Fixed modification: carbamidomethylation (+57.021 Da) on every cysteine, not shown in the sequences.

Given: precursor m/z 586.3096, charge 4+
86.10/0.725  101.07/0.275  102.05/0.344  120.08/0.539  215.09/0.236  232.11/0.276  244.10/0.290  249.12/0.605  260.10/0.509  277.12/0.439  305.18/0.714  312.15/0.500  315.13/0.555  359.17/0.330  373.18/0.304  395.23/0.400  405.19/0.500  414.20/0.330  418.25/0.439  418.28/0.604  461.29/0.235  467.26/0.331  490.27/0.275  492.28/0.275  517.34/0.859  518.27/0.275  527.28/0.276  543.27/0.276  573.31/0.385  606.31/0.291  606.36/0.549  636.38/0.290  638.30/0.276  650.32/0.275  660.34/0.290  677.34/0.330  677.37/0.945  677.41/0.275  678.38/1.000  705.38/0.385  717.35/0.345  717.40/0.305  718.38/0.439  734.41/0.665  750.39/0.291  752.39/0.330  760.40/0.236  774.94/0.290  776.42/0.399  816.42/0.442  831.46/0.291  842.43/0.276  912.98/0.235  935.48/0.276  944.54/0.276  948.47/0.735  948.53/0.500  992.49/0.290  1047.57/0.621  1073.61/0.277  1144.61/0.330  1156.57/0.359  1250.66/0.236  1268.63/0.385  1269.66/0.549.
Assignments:
  86.10 imm L/I
  101.07 imm Q
  120.08 imm F
  244.10 b2
  315.13 b3
  414.20 b4
  418.25 y3-17
  527.28 b5
  734.41 y6
  1047.57 y9
  1144.61 y10
Sequence: NEAVLEWDQLPVDVQNGFIR (90%)
PTMs: none
Chemical formula: C105H160N28O33
Monoisotopic mass: 2341.1703 Da
Precursor mass error: +16.6 ppm
Bonds covered: 7 of 19
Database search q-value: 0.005
Protein's organism: Homo sapiens
Order not fixed by the main ion series: N1-E2, E6-L10, V12-V14, Q15-R20

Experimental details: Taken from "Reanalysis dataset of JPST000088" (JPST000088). The sample was taken from Homo sapiens. The protease used was trypsin. Measurements were performed with TripleTOF 5600 as the instrument.